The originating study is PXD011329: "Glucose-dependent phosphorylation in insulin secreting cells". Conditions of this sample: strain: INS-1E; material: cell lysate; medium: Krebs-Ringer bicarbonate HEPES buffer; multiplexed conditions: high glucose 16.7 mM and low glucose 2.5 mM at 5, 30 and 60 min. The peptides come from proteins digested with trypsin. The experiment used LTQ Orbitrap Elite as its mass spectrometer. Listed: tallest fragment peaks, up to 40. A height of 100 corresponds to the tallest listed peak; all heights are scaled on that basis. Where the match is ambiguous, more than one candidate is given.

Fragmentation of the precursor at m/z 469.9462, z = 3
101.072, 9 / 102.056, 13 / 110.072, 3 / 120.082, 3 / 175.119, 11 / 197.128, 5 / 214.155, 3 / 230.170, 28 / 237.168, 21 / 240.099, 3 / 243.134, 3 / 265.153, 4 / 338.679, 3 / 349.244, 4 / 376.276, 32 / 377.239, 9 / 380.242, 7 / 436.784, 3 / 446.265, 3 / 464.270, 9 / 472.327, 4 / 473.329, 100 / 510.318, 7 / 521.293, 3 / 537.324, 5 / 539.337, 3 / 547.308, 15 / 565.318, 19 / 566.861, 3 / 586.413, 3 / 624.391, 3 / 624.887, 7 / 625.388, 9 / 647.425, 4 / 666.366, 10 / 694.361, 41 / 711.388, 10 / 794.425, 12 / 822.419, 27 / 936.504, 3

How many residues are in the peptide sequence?
Peptide length = 8 residues.

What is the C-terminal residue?
Lysine, i.e. K.

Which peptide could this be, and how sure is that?
[TMT6plex]-FSTEQLPK[TMT6plex]
Assignment confidence: 99%

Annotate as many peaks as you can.
473.329 -> y2+, 694.361 -> b4+, 376.276 -> y1+, 230.170 -> tag ion, 822.419 -> b5+, 237.168 -> y2++, 565.318 -> b3+, 547.308 -> b3-H2O+, 102.056 -> immonium E, 794.425 -> a5+, 666.366 -> a4+, 101.072 -> immonium Q, 377.239 -> b1+, 464.270 -> b2+, 537.324 -> a3+, 349.244 -> a1+, 446.265 -> b2-H2O+, 120.082 -> immonium F, 586.413 -> y3+

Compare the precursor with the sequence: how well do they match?
The deviation from the calculated m/z of 469.9464 is -0.5 ppm.